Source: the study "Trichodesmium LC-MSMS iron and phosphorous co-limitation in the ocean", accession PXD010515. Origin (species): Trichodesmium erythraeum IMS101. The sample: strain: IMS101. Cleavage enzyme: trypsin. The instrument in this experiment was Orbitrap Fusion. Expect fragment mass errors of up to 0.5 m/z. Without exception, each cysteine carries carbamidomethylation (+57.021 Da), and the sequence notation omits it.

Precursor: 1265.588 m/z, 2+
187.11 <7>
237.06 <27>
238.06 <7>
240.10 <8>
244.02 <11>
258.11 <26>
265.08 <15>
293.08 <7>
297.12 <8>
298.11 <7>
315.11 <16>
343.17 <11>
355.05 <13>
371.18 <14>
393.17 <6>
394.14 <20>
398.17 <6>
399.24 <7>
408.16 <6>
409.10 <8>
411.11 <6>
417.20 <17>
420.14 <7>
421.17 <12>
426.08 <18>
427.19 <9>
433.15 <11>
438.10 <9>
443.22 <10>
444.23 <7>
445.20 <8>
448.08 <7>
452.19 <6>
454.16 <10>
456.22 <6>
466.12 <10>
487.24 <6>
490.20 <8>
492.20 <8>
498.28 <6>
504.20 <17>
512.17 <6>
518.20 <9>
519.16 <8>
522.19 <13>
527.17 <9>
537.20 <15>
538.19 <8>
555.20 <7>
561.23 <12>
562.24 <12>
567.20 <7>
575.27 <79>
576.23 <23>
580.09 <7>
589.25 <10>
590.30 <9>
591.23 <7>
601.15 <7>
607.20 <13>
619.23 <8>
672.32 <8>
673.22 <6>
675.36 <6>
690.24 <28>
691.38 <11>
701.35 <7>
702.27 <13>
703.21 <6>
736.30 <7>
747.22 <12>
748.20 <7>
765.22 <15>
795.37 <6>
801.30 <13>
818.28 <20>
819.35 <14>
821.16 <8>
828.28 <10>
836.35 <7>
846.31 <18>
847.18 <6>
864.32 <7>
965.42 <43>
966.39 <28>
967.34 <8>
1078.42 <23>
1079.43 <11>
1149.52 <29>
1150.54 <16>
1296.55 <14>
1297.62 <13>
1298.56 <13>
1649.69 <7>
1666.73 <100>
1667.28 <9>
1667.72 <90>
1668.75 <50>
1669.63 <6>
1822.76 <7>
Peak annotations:
y4: 417.20
y6 +AS: 575.27
y8 +QD: 818.28
y9 +F: 965.42
y10 +I: 1078.42
y11 +A: 1149.52
y12 +F: 1296.55
y15 +PCL: 1666.73
b2 +TY: 265.08
b3 +E: 394.14
b4 +Q: 522.19
b7 +GEG: 765.22
b8 +V: 864.32
y3-17: 343.17
y4-18: 399.24
y5-17: 487.24
y7-18: 672.32
y8-17: 801.30
y15-17: 1649.69
b5-18: 561.23
b7-18: 747.22
b8-18: 846.31
a2: 237.06
a8: 836.35
y5 or b4-18: 504.20
y7 or b6-18: 690.24
y6 isotope: 576.23
y8 isotope: 819.35
y9 isotope: 966.39
y10 isotope: 1079.43
y11 isotope: 1150.54
y12 isotope: 1297.62
Best candidate: TYEQGEGVPCLFAIFQDASGQGR 99%
Modified residues: only the fixed ones | Calculated monoisotopic mass: 2529.1594 Da | Intensity explained: 48% | Backbone bonds with an ion: 12 of 22 | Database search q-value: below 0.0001 | From protein: Ketol-acid reductoisomerase (NADP(+)) (ilvC, Q10WP7) | Protein positions: 140-162 | Observed mass: 2529.161 Da | Order not shown by the fragments: T1-Y2, G5-G7, P9-L11, Q16-D17, A18-S19, G20-R23